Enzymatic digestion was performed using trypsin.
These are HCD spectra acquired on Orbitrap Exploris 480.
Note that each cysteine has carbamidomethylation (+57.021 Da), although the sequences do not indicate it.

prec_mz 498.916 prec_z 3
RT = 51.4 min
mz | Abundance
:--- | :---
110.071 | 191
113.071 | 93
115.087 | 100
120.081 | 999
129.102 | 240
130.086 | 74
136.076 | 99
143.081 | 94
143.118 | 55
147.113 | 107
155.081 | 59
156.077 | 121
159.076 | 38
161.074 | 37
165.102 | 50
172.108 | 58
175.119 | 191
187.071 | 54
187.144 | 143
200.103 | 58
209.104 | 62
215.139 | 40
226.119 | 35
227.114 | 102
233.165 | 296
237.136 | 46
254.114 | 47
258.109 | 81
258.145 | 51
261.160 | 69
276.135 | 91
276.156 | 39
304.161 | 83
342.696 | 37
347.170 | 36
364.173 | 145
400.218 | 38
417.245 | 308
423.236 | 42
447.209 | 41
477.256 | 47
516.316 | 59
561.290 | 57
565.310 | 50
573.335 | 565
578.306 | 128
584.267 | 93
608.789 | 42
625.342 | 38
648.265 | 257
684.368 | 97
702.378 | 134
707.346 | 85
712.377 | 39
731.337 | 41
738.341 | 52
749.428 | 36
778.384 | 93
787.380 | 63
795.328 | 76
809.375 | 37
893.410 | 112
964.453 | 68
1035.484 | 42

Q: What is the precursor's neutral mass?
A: The expression (m/z − 1.00728) × 3 evaluates to 1493.726 Da.

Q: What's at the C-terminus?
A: The residue is histidine (H).

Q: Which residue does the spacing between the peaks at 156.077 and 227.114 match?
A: The gap is 71.037, which matches alanine (A), residue mass 71.037.

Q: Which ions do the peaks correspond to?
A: 120.081 F immonium, 233.165 a2, 110.071 H immonium, 364.173 y3, 578.306 y5, 156.077 y1, 893.410 y8, 227.114 y2, 778.384 y7, 707.346 y6, 258.109 internal-AAD, 261.160 b2, 964.453 y9, 209.104 y2-H2O, 477.256 y4, 1035.484 y10, 423.236 internal-TLHA, 608.789 y12-H2O^2, 447.209 y8^2, 347.170 internal-FQA

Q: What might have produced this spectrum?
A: LFQAAADAETLHAH
Reliability: very strong
Other candidates: none

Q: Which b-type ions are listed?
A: b2.

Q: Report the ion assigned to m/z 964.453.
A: The identity of the m/z 964.453 peak is y9: the last 9 residues (ADAETLHAH), charge 1+.

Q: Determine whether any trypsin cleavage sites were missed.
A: No site was missed.